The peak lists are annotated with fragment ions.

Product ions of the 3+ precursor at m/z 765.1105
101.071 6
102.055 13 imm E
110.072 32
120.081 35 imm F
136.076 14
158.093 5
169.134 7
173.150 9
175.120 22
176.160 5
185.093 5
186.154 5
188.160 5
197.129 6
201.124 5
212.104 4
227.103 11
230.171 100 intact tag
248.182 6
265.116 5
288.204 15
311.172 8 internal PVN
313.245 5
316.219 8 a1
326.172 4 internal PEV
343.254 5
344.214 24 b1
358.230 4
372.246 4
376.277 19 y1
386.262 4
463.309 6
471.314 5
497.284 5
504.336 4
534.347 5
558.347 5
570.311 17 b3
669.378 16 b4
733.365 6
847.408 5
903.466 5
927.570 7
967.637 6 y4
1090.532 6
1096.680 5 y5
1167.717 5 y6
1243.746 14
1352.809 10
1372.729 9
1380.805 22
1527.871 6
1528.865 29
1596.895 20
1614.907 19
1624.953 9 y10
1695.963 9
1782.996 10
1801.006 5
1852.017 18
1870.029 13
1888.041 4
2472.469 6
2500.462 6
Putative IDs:
1) [TMT6plex]-NPEVPVNFAEFSK[TMT6plex]K[TMT6plex] (99%)
Calculated mass: 2292.3087 Da; Error: +0.4 ppm; Cleavages seen: 7 of 13; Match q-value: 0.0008; Neutral mass: 2292.310 Da; Residues whose order the peaks leave open: P2-E3, P5-F8, F11-K13

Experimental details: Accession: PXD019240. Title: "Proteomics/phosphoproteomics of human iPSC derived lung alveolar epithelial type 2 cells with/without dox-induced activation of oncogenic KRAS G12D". This sample is of Homo sapiens origin. Sample details: strain: iPSC line with NKX2-1 GFP and SFTPC tdTomato reporters; material: iPSC-derived alveolar epithelial type 2 cells; genotype: doxycycline-inducible KRAS G12D in AAVS1; extract: whole proteome; tmt mix: doxycycline vs vehicle. Digest: trypsin. The spectra were recorded on Q Exactive HF-X. These are deconvoluted peaks, so an ion of higher charge, the precursor included, can appear at its 1+ m/z.